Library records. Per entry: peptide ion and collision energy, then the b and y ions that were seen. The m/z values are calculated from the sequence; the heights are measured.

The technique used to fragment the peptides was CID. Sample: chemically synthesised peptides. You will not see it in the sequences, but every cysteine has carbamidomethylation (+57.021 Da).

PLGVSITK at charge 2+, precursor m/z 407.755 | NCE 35
pico 147.113 intens. 3 y1
pico 211.144 intens. 17 b2
pico 248.160 intens. 3 y2
pico 268.166 intens. 3 b3
pico 359.229 intens. 1 y7²⁺
pico 367.234 intens. 3 b4
pico 448.277 intens. 6 y4
pico 547.345 intens. 3 y5
pico 604.366 intens. 100 y6
pico 668.398 intens. 2 b7
pico 717.451 intens. 20 y7

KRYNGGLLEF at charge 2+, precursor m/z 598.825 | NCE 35
pico 285.203 intens. 2 b2
pico 295.129 intens. 3 y2
pico 395.222 intens. 5 b7²⁺
pico 408.213 intens. 2 y3
pico 448.267 intens. 1 b3
pico 451.764 intens. 15 b8²⁺
pico 516.285 intens. 100 b9²⁺
pico 562.310 intens. 4 b4
pico 619.331 intens. 2 b5
pico 676.353 intens. 3 b6
pico 789.437 intens. 21 b7
pico 902.521 intens. 33 b8
pico 912.446 intens. 1 y8
pico 1031.563 intens. 4 b9
pico 1068.547 intens. 3 y9

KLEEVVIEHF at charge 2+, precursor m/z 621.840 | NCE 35
pico 242.186 intens. 6 b2
pico 303.145 intens. 29 y2
pico 371.229 intens. 6 b3
pico 372.208 intens. 3 y6²⁺
pico 432.188 intens. 15 y3
pico 470.771 intens. 3 b8²⁺
pico 500.271 intens. 5 b4
pico 501.251 intens. 2 y8²⁺
pico 539.301 intens. 100 b9²⁺
pico 545.272 intens. 25 y4
pico 557.793 intens. 2 y9²⁺
pico 599.340 intens. 22 b5
pico 644.340 intens. 28 y5
pico 698.408 intens. 23 b6
pico 743.409 intens. 19 y6
pico 811.492 intens. 28 b7
pico 872.451 intens. 20 y7
pico 940.535 intens. 69 b8
pico 1001.494 intens. 47 y8
pico 1077.594 intens. 12 b9
pico 1114.578 intens. 42 y9

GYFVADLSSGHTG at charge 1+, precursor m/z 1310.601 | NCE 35
pico 458.199 intens. 3 y5
pico 538.266 intens. 2 b5
pico 545.231 intens. 12 y6
pico 653.293 intens. 2 b6
pico 658.315 intens. 17 y7
pico 766.377 intens. 6 b7
pico 773.342 intens. 10 y8
pico 844.380 intens. 12 y9
pico 853.409 intens. 4 b8
pico 940.441 intens. 2 b9
pico 943.448 intens. 7 y10
pico 997.463 intens. 7 b10
pico 1090.516 intens. 14 y11
pico 1134.521 intens. 91 b11
pico 1235.569 intens. 100 b12
pico 1253.580 intens. 3 y12

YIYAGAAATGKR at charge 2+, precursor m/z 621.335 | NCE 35
pico 277.155 intens. 10 b2
pico 337.701 intens. 2 y7²⁺
pico 401.730 intens. 7 y9²⁺
pico 440.218 intens. 2 b3
pico 483.262 intens. 100 y10²⁺
pico 532.320 intens. 18 y5
pico 539.804 intens. 16 y11²⁺
pico 568.277 intens. 6 b5
pico 603.357 intens. 27 y6
pico 639.314 intens. 4 b6
pico 674.394 intens. 30 y7
pico 710.351 intens. 3 b7
pico 802.453 intens. 33 y9
pico 965.516 intens. 52 y10

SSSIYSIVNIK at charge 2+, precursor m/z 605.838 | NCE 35
pico 260.197 intens. 3 y2
pico 262.103 intens. 3 b3
pico 374.240 intens. 15 y3
pico 375.187 intens. 15 b4
pico 418.747 intens. 3 y7²⁺
pico 473.308 intens. 20 y4
pico 475.289 intens. 3 y8²⁺
pico 518.805 intens. 4 y9²⁺
pico 538.251 intens. 13 b5
pico 562.322 intens. 2 y10²⁺
pico 586.392 intens. 11 y5
pico 625.283 intens. 2 b6
pico 673.424 intens. 44 y6
pico 738.367 intens. 5 b7
pico 836.488 intens. 100 y7
pico 837.435 intens. 31 b8
pico 949.572 intens. 21 y8
pico 951.478 intens. 3 b9
pico 1036.604 intens. 10 y9
pico 1064.562 intens. 6 b10

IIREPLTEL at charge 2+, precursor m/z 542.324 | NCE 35
pico 227.175 intens. 4 b2
pico 261.145 intens. 7 y2
pico 362.192 intens. 13 y3
pico 383.277 intens. 11 b3
pico 412.255 intens. 6 b7²⁺
pico 476.777 intens. 100 b8²⁺
pico 485.782 intens. 2 y8²⁺
pico 512.319 intens. 12 b4
pico 572.329 intens. 8 y5
pico 609.372 intens. 3 b5
pico 701.372 intens. 5 y6
pico 722.456 intens. 35 b6
pico 823.504 intens. 41 b7
pico 857.473 intens. 17 y7
pico 952.546 intens. 16 b8
pico 970.557 intens. 2 y8

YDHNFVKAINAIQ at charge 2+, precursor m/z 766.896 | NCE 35
pico 260.160 intens. 4 y2
pico 416.156 intens. 3 b3
pico 445.241 intens. 5 y4
pico 530.199 intens. 4 b4
pico 544.780 intens. 3 b9²⁺
pico 558.325 intens. 2 y5
pico 601.801 intens. 5 b10²⁺
pico 627.851 intens. 30 y11²⁺
pico 629.362 intens. 16 y6
pico 637.320 intens. 30 b11²⁺
pico 677.268 intens. 11 b5
pico 685.365 intens. 25 y12²⁺
pico 693.862 intens. 100 b12²⁺
pico 757.457 intens. 15 y7
pico 776.336 intens. 22 b6
pico 856.525 intens. 9 y8
pico 904.431 intens. 7 b7
pico 975.468 intens. 5 b8
pico 1003.594 intens. 7 y9
pico 1088.552 intens. 26 b9
pico 1117.636 intens. 7 y10
pico 1202.595 intens. 5 b10
pico 1273.632 intens. 11 b11
pico 1369.722 intens. 2 y12
pico 1386.716 intens. 15 b12